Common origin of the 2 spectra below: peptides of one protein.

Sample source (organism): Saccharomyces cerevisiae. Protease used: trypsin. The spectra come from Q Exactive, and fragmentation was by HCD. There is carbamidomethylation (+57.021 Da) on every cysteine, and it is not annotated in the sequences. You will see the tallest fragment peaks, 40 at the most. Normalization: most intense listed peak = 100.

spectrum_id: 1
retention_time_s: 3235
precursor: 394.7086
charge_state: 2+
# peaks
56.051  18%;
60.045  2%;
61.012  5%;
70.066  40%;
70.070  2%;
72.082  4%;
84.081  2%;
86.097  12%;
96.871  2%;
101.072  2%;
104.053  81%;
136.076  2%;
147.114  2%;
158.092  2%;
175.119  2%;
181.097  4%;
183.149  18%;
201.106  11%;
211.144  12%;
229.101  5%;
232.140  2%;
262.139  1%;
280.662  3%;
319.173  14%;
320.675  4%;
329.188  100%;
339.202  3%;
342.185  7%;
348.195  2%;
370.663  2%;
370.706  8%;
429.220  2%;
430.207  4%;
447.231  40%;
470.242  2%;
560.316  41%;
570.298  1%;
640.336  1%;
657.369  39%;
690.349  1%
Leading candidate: MPLQSGR
Reliability: 99%
Other contenders: n/a
Annotation: 329.188 y(6)^2; 104.053 immonium M; 560.316 y(5); 447.231 y(4); 70.066 immonium P; 657.369 y(6); 183.149 internal-PL-CO; 319.173 y(3); 86.097 immonium L/I; 211.144 internal-PL; 201.106 a(2); 342.185 b(3); 229.101 b(2); 430.207 y(4)-NH3; 320.675 y(6)-NH3^2; 339.202 internal-PLQ; 280.662 y(5)^2; 429.220 y(4)-H2O; 232.140 y(2); 60.045 immonium S; 158.092 y(1)-NH3; 101.072 immonium Q; 470.242 b(4); 175.119 y(1); 640.336 y(6)-NH3

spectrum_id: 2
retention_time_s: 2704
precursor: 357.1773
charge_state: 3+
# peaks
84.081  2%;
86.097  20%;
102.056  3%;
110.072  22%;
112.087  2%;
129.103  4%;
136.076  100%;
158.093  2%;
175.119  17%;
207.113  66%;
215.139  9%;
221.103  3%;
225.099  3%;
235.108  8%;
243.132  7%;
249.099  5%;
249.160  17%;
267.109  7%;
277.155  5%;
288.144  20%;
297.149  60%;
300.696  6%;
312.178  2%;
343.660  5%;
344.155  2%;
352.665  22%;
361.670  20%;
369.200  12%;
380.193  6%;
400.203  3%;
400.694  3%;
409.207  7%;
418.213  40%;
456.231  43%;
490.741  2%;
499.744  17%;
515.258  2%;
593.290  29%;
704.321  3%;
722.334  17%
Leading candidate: AYLEHSGHR
Reliability: 99%
Other contenders: n/a
Annotation: 136.076 immonium Y; 207.113 a(2); 297.149 y(5)^2; 456.231 y(4); 418.213 y(7)^2; 593.290 y(5); 110.072 immonium H; 352.665 y(6)-H2O^2; 361.670 y(6)^2; 86.097 immonium L/I; 288.144 y(5)-H2O^2; 175.119 y(1); 722.334 y(6); 499.744 y(8)^2; 249.160 internal-YL-CO; 369.200 y(3); 215.139 internal-LE-CO; 235.108 b(2); 409.207 y(7)-H2O^2; 243.132 internal-LE; 267.109 internal-EH; 380.193 internal-LEH; 249.099 internal-EH-H2O; 277.155 internal-YL; 704.321 y(6)-H2O; 225.099 internal-HS; 102.056 immonium E; 312.178 y(2); 158.093 y(1)-NH3; 490.741 y(8)-H2O^2; 112.087 immonium R-NH3

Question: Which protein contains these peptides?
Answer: Deadenylation-dependent mRNA-decapping factor PAT1 (PAT1, P25644).

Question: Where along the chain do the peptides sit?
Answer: MPLQSGR (242-248), AYLEHSGHR (330-338).

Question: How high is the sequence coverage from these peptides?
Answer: 2% coverage, from 16 of 796 residues.